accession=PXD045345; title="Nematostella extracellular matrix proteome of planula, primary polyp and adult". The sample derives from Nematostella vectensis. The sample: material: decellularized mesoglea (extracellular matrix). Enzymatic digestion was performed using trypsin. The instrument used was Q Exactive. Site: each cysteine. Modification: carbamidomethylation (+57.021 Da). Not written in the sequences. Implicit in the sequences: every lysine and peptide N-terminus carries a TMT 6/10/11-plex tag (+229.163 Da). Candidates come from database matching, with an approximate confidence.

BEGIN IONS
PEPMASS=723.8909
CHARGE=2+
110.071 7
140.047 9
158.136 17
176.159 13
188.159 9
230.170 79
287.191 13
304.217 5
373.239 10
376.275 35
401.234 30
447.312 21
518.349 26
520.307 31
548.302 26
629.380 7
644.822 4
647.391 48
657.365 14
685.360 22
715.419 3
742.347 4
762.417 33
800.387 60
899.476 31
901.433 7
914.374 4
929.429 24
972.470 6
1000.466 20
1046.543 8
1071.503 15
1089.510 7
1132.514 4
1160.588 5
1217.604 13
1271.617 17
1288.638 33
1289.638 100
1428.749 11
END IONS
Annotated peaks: 110.071 [Imm-H], 230.170 [tag ion], 287.191 [b1], 373.239 [a2], 376.275 [y1], 401.234 [b2], 447.312 [y2], 518.349 [y3], 520.307 [a3], 548.302 [b3], 629.380 [y4-18], 647.391 [y4], 657.365 [a4], 685.360 [b4], 762.417 [y5], 800.387 [b5], 899.476 [y6], 901.433 [a6], 929.429 [b6], 972.470 [a7], 1000.466 [b7], 1046.543 [y7], 1071.503 [b8], 1160.588 [y8]
What it could be:
#1 GNFHDEAAK: 99%
PTMs: only the fixed ones; Monoisotopic mass: 1445.7669 Da; Precursor error: +0.3 ppm; Explained intensity: 69%; Backbone bonds with an ion: 8 of 8; Measured neutral mass: 1445.767 Da; Order not shown by the fragments: none